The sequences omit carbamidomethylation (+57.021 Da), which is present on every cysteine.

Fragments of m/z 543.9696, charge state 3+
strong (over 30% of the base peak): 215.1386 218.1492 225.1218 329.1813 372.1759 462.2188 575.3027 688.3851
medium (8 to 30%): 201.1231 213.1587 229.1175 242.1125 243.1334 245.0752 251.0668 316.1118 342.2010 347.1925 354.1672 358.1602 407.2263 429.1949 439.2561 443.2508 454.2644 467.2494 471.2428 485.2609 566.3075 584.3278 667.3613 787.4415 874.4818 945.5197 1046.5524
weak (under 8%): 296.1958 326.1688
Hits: {"EIEIVTASVLLDEAK": "99%"}
Modified residues: none | Molecular formula: C72H124N16O26 | Calculated mass: 1628.8873 Da | Protein match: DNA-directed RNA polymerase subunit beta' (rpoC2, B1XHW1) | Measured neutral mass: 1628.887 Da
Peak annotations: 688.3851 (y6+), 575.3027 (y5+), 215.1386 (a2+), 218.1492 (y2+), 462.2188 (y4+), 225.1218 (b2-H2O+), 329.1813 (y3-H2O+), 372.1759 (b3+), 354.1672 (b3-H2O+), 467.2494 (b4-H2O+), 243.1334 (b2+), 874.4818 (y8+), 342.2010 (internal EIV), 347.1925 (y3+), 316.1118 (internal DEA), 245.0752 (internal DE), 485.2609 (b4+), 201.1231 (y2-NH3+), 945.5197 (y9+), 358.1602 (internal LDE), 584.3278 (b5+), 429.1949 (internal LDEA), 229.1175 (internal LD), 667.3613 (b6-H2O+), 213.1587 (internal IV), 471.2428 (internal LLDE), 443.2508 (internal EIVT)

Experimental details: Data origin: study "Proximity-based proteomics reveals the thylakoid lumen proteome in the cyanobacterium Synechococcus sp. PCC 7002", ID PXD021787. The study's record names Synechococcus sp. and Picosynechococcus sp. PCC 7002. Sample conditions: strain: PCC 7002; material: cells; medium: A+ medium, 37 °C, continuous light; treatment: biotin-phenol 2.5 mM 30 min then H2O2 10 mM 1 min (APEX2 labelling); extract: streptavidin enrichment of biotinylated proteins, on-bead trypsin digest. Enzyme: trypsin. Mass spectrometer: Q Exactive HF-X. The software merged each recognised isotope cluster into one peak at charge 1.